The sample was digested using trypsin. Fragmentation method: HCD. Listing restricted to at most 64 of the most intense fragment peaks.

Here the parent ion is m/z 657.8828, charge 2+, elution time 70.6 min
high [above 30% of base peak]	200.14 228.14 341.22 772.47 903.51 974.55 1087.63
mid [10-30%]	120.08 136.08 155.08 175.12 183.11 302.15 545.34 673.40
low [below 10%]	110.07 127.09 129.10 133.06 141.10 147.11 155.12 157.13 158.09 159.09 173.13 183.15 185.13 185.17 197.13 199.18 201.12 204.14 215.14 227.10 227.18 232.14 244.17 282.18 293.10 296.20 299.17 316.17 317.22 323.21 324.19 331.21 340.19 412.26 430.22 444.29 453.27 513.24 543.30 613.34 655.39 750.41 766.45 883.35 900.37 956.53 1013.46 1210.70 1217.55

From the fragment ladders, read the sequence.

Precursor: m/z 657.8828; charge: 2+; neutral mass: 1313.751 Da.

Start at 19.018 (water plus a proton) and follow the y series from the C-terminus:
y1 175.12: +156.10 = R
y2 232.14: +57.02 = G
y3 331.21: +99.07 = V
y4 444.29: +113.08 = L/I
y5 545.34: +101.05 = T
y6 673.40: +128.06 = Q
y7 772.47: +99.07 = V
y8 903.51: +131.04 = M
y9 974.55: +71.04 = A
y10 1087.63: +113.08 = L/I
Subtract the last y ion from the whole peptide (MH+): 227.13 = a gap that could be A + R, or L/I + N, or Q + V

Take a proton (1.007) as the start and read the b series from the N-terminus:
b2 228.14: +227.13 = a gap that could be A + R, or L/I + N, or Q + V
b3 341.22: +113.08 = L/I
b4 412.26: +71.04 = A
b5 543.30: +131.04 = M

Sequence with mass gaps: [227.13]LAMVQTLVGR. L is written for L/I.

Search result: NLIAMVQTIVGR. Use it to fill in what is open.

227.13 = NL (calculated 227.127)
The peptide's calculated mass is 1313.749 Da.

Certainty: 99%
Annotated peaks: 974.55 y9, 200.14 a2, 228.14 b2, 1087.63 y10, 903.51 y8, 341.22 b3, 772.47 y7, 673.40 y6, 545.34 y5, 175.12 y1, 232.14 y2, 412.26 b4, 331.21 y3, 185.13 int(IA), 199.18 int(LI-CO), 157.13 int(IA-CO), 444.29 y4, 227.18 int(LI), 324.19 b3-NH3, 655.39 y6-H2O, 197.13 int(TI-H2O), 430.22 int(AMVQ), 316.17 int(IAM), 215.14 int(TI), 543.30 b5, 323.21 b3-H2O, 158.09 y1-NH3